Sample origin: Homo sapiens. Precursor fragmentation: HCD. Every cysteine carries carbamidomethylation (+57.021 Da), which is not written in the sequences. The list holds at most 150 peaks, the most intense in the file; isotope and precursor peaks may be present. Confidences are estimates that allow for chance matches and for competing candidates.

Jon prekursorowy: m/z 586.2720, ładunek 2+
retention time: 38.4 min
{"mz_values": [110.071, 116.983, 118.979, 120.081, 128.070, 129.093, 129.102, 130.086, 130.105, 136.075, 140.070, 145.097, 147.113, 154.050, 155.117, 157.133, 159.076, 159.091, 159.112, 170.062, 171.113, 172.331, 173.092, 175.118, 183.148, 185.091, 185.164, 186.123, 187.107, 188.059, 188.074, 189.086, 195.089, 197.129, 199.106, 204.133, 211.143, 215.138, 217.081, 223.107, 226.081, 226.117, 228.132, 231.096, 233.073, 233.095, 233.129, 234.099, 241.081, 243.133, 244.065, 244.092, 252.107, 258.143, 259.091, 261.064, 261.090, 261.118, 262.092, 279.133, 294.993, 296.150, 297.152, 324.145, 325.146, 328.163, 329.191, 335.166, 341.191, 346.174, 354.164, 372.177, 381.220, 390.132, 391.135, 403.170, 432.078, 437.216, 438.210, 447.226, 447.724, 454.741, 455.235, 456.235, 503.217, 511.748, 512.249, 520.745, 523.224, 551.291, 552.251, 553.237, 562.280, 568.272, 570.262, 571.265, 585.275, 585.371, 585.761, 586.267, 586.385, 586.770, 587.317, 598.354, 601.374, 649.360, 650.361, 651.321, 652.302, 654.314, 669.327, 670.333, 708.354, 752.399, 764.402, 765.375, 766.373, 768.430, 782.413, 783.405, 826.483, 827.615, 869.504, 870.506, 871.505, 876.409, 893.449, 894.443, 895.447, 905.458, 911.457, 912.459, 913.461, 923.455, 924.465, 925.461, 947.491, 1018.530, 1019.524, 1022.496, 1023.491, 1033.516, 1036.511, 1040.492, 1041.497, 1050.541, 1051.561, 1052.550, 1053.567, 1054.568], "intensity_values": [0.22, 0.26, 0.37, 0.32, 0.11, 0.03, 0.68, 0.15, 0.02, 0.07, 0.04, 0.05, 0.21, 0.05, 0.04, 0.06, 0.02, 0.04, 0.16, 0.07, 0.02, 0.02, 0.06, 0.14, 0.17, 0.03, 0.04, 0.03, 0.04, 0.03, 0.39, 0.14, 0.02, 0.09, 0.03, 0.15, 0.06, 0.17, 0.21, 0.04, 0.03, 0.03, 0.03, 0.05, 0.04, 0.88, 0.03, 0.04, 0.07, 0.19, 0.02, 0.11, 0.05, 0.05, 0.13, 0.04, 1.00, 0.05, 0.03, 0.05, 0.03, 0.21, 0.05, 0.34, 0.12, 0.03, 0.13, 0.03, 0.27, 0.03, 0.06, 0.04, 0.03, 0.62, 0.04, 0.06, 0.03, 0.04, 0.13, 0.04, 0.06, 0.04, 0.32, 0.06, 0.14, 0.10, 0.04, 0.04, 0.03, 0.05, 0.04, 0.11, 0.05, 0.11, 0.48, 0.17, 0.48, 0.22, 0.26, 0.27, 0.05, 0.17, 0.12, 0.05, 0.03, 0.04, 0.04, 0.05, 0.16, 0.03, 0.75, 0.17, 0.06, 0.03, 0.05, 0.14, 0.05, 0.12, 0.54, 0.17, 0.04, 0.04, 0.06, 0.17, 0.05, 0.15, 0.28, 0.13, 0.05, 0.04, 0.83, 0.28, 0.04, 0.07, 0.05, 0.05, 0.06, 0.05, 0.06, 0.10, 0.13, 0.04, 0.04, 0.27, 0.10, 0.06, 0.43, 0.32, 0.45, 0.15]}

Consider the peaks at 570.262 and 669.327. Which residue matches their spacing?
The two peaks differ by 99.065; this matches valine (V), residue mass 99.068.

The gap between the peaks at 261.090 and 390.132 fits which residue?
Gap of 129.042 observed, consistent with residue mass 129.043 for glutamate (E).

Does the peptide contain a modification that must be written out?
No, none to report.

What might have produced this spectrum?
{"MEELVDNHGK": "almost certain, 99%"}

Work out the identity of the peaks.
b2+ 261.090
a2+ 233.095
y8+ 911.457
y6+ 669.327
y1-H2O+ 129.102
b3+ 390.132
y7+ 782.413
y5+ 570.262
y4+ 455.235
y8+ M+1 912.459
y8-H2O+ 893.449
y3+ 341.191
y9+ 1040.492
H immonium 110.071
y1+ 147.113
internal EL 243.133
internal EL-CO 215.138
y5+ M+1 571.265
y6+ M+1 670.333
y6-NH3+ 652.302
y2+ 204.133
y1-NH3+ 130.086
b4+ 503.217
y4-NH3+ 438.210
internal EE 259.091
y5-NH3+ 553.237
y9+ M+1 1041.497
y9-H2O++ 511.748
y9-H2O+ 1022.496
internal EE-H2O 241.081
y4+ M+1 456.235
internal EEL-H2O 354.164
internal NH 252.107
y6-H2O+ 651.321
y7-H2O+ 764.402
internal EE-CO 231.096
a2+ M+1 234.099
internal EEL 372.177
y8-H2O++ 447.226
y5-H2O+ 552.251
b3+ M+1 391.135
y8+ M+2 913.461
y2-NH3+ 187.107
y9-H2O++ M+1 512.249
b2+ M+1 262.092
y2-H2O+ 186.123
y6++ 335.166
y1-H2O+ M+1 130.105
internal HG 195.089

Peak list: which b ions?
b2, b3 and b4.

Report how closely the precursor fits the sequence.
m/z calculated: 586.2742. Resulting error: -3.8 ppm.

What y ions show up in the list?
y1, y2, y3, y4, y5, y6, y7, y8 and y9.